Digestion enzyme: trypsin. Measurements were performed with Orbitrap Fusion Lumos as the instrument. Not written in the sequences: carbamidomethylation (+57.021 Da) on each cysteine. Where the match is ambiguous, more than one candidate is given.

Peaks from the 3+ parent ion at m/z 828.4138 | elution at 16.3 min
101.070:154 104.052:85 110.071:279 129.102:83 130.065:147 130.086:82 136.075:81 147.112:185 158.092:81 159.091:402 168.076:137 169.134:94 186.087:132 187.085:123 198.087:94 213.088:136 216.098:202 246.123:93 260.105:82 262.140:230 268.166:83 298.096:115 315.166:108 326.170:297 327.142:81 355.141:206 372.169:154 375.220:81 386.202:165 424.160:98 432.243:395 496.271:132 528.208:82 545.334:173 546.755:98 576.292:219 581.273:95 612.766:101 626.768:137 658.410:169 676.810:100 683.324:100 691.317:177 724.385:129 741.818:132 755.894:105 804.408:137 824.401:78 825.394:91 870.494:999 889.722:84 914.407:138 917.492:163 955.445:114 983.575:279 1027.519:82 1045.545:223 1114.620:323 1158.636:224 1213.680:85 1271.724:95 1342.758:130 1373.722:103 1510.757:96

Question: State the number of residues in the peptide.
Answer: Peptide length = 22 residues.

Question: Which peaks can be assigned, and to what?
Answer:
870.494	y(8)
159.091	imm(W)
432.243	y(4)
1114.620	y(10)
326.170	int LPD
110.071	imm(H)
983.575	y(9)
262.140	y(2)
355.141	b(3)-NH3
216.098	int SQ
147.112	y(1)
545.334	y(5)
658.410	y(6)
372.169	b(3)
101.070	a(1)
626.768	b(11)-H2O^2+
168.076	b(2)-H2O
213.088	int PD
186.087	b(2)
741.818	b(13)-H2O^2+
298.096	int HC
955.445	b(9)-H2O
755.894	y(13)^2+
1373.722	y(12)
676.810	b(12)-NH3^2+
683.324	b(6)-NH3
546.755	b(10)-H2O^2+
1510.757	y(13)
198.087	int SQ-H2O
825.394	b(8)-NH3
104.052	imm(M)
1213.680	y(11)
129.102	y(1)-H2O
130.086	y(1)-NH3
528.208	int MHCV
260.105	int CV
158.092	a(2)
375.220	y(3)
824.401	b(8)-H2O

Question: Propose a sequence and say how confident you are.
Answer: QGWSQLAAMHCVMLPDLLGLDK
Confidence: 99%

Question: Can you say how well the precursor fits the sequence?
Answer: By calculation the m/z is 828.4130, which means an error of +1.0 ppm.

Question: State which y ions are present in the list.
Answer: y1, y2, y3, y4, y5, y6, y8, y9, y10, y11, y12 and y13.

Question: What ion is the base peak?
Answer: Identity of m/z 870.494: y(8) - the last 8 residues (PDLLGLDK), charge 1+.

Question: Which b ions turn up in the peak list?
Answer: b2 and b3.